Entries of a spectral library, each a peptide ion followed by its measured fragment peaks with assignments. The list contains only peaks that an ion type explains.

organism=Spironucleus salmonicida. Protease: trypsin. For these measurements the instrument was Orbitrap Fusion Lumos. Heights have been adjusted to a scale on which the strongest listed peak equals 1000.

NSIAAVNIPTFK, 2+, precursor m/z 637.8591
492.2798: 1000 = y4,
960.5490: 708 = y9,
889.5145: 445 = y8,
315.1639: 385 = b3,
202.0818: 317 = b2,
297.1545: 312 = b3-H2O,
818.4751: 260 = y7,
719.4045: 190 = y6,
605.3615: 170 = y5,
174.0869: 87 = a2,
474.2696: 85 = y4-H2O,
294.1808: 70 = y2
ID confidence: secure

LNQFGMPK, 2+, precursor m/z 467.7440
244.1648: 1000 = y2,
147.1123: 390 = y1,
129.1020: 334 = y1-H2O,
821.3964: 317 = y7,
579.2940: 313 = y5,
432.2266: 309 = y4,
211.1071: 191 = b2-NH3,
707.3506: 191 = y6,
228.1336: 187 = b2,
226.1543: 180 = y2-H2O,
120.0805: 177 = imm(F),
200.1389: 161 = a2,
804.3727: 157 = y7-NH3,
690.3282: 94 = y6-NH3,
375.2047: 71 = y3
ID confidence: secure

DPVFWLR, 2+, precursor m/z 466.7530
621.3464: 1000 = y4,
720.4137: 411 = y5,
474.2793: 401 = y3,
185.0911: 278 = a2,
213.0856: 129 = b2,
175.1180: 120 = y1,
288.2009: 95 = y2,
169.1323: 69 = PV-CO internal,
197.1271: 58 = PV internal
ID confidence: secure

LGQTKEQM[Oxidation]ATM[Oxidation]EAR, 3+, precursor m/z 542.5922
757.3410: 1000 = y13(2+) iso1,
756.8425: 978 = y13(2+),
725.3423: 950 = y13-CH4SO(2+) iso1,
724.8422: 749 = y13-CH4SO(2+),
748.3328: 639 = y13-NH3(2+),
630.3182: 606 = y6-CH4SO,
664.8019: 553 = y11(2+) iso1,
664.3013: 519 = y11(2+),
246.1555: 518 = y2,
623.2792: 468 = y5,
613.7782: 437 = y10(2+),
171.1121: 427 = b2,
694.3167: 405 = y6,
559.2828: 217 = y5-CH4SO,
747.8354: 213 = y13-H2O(2+),
522.2336: 194 = y4,
458.2373: 190 = y4-CH4SO,
175.1186: 181 = y1,
375.1970: 141 = y3
ID confidence: secure

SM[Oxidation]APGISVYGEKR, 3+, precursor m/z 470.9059
838.4394: 1000 = y7,
652.3398: 961 = y5,
553.3026: 783 = y10(2+),
489.2784: 611 = y4,
235.0742: 574 = b2,
136.0754: 524 = imm(Y),
1008.5466: 386 = y9,
303.2133: 371 = y2,
588.8205: 342 = y11(2+),
751.4089: 333 = y6,
175.1185: 287 = y1,
171.0760: 285 = b2-CH4SO,
155.0812: 249 = PG internal,
326.6740: 201 = y5(2+),
268.1648: 184 = PGI internal,
226.1181: 173 = APG internal,
306.1110: 169 = b3,
951.5208: 123 = y8,
242.1129: 108 = b3-CH4SO,
449.5740: 67 = p-CH4SO(3+),
419.7225: 61 = y7(2+),
369.2035: 49 = y10(3+),
635.3191: 42 = y5-NH3
ID confidence: secure